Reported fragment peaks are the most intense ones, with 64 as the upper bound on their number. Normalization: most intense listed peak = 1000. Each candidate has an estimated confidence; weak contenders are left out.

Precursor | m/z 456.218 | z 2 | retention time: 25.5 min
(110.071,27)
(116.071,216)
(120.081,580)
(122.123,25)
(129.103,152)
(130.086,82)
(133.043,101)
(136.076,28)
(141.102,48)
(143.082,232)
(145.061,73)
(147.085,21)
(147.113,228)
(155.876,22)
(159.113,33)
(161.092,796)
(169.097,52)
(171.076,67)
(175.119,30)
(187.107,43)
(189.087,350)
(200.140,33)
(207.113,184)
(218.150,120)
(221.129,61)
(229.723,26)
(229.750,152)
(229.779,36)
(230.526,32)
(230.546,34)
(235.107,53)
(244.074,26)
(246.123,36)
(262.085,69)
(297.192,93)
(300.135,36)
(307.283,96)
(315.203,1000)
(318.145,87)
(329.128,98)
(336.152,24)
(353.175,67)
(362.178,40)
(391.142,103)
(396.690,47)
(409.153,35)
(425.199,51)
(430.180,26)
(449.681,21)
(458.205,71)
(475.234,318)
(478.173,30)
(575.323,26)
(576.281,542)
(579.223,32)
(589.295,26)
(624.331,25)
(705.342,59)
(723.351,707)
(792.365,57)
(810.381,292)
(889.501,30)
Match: TSFTC(cam)PAK (high)
Elemental formula: C39H62N10O13S
Share of listed intensity explained: 82%
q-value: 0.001
Interpreted peaks: 120.081 (imm F), 129.103 (y1-H2O+), 130.086 (y1-NH3+), 133.043 (imm C(cam)), 141.102 (internal PA-CO), 147.113 (y1+), 161.092 (a2+), 169.097 (internal PA), 171.076 (b2-H2O+), 189.087 (b2+), 200.140 (y2-H2O+), 207.113 (internal SF-CO), 218.150 (y2+), 235.107 (internal SF), 244.074 (internal TC(cam)-H2O), 262.085 (internal TC(cam)), 297.192 (y3-H2O+), 315.203 (y3+), 318.145 (b3-H2O+), 329.128 (internal C(cam)PA), 336.152 (b3+), 353.175 (y6-H2O++), 362.178 (y6++), 391.142 (internal FTC(cam)-H2O), 396.690 (y7-H2O++), 409.153 (internal FTC(cam)), 458.205 (y4-NH3+), 475.234 (y4+), 576.281 (y5+), 579.223 (b5-H2O+), 705.342 (y6-H2O+), 723.351 (y6+), 792.365 (y7-H2O+), 810.381 (y7+)

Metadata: The sample comes from Ixodes ricinus. Experimental condition: material: whole tick protein extract (pooled ticks). Protease used: trypsin. Instrument = Q Exactive HF; fragmentation = HCD.